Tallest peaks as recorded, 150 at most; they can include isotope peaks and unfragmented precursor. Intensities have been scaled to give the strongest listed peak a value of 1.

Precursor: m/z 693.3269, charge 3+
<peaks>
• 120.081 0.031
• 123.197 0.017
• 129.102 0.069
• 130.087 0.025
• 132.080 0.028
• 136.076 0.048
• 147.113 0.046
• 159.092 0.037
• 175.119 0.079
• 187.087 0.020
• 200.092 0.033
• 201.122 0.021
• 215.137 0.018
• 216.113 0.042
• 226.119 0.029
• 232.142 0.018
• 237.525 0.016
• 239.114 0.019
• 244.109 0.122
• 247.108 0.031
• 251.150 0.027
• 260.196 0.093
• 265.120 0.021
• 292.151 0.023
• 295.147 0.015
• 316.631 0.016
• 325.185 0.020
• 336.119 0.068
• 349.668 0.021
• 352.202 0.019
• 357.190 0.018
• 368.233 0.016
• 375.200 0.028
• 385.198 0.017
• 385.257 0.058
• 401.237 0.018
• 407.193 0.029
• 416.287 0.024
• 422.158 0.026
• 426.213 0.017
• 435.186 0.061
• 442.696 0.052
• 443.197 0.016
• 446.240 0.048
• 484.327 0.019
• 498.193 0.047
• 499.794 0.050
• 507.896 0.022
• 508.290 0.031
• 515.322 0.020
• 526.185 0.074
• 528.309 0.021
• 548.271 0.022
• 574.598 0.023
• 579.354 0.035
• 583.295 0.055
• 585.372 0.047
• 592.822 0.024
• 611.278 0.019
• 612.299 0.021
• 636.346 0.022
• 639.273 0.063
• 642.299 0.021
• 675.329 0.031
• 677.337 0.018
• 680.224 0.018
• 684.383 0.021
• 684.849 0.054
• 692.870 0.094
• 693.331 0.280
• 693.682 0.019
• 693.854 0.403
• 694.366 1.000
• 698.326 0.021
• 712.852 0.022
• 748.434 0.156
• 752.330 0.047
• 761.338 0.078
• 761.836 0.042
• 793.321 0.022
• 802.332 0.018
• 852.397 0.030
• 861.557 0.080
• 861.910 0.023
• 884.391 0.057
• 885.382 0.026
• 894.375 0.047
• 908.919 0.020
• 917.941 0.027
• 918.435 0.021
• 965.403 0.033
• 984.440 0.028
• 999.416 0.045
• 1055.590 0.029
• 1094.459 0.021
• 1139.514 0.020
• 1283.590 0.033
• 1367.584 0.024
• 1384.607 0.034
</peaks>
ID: GWLSLHTGNLDGEDHAAER
Certainty: 0.99
PTMs: none | Chemical formula: C88H132N28O31 | Theoretical neutral mass: 2076.9613 Da | Error: -1.2 ppm | Explained intensity: 26% | Cleavages seen: 11 of 18 | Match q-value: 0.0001 | Order not fixed by the main ion series: G1-W2, S4-L5, T7-L10, G12-E13, A17-E18
Fragment ions: 693.33 is p^3+ | 244.11 is b(2) | 175.12 is y(1) | 761.34 is y(14)^2+ | 884.39 is y(8) | 583.30 is y(5) | 442.70 is y(8)^2+ | 446.24 is y(4) | 752.33 is y(14)-H2O^2+ | 999.42 is y(9) | 761.84 is y(14)^2+ isotope | 216.11 is a(2) | 159.09 is imm(W) | 1384.61 is y(13) | 852.40 is b(16)^2+ | 375.20 is y(3) | 917.94 is y(17)^2+ | 1367.58 is y(13)-NH3 | 574.60 is y(16)^3+ | 292.15 is y(5)^2+ | 918.44 is y(17)^2+ isotope | 612.30 is y(17)^3+ | 349.67 is y(6)^2+ | 698.33 is y(6) | 908.92 is y(17)-H2O^2+ | 357.19 is b(3) | 426.21 is b(4)-H2O | 443.20 is y(8)^2+ isotope

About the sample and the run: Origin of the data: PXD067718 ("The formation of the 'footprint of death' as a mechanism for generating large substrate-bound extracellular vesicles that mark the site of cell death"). Sample origin: Homo sapiens. A431 cells treated with ABT-737 plus S63845; FOOD enriched in situ by PBS washes and trypsin/EDTA, lysed; SDS-PAGE, 10 bands per lane, in-gel trypsin digestion; nano-LC C18, Orbitrap Eclipse, positive DDA, HCD. Sample conditions: strain: A431; treatment: BH3-mimetic cocktail (ABT-737 plus S63845); dose: 2.5 µM ABT-737, 0.5 µM S63845. Proteolytic enzyme: trypsin. Instrument used: Orbitrap Eclipse. Fragmentation used: HCD.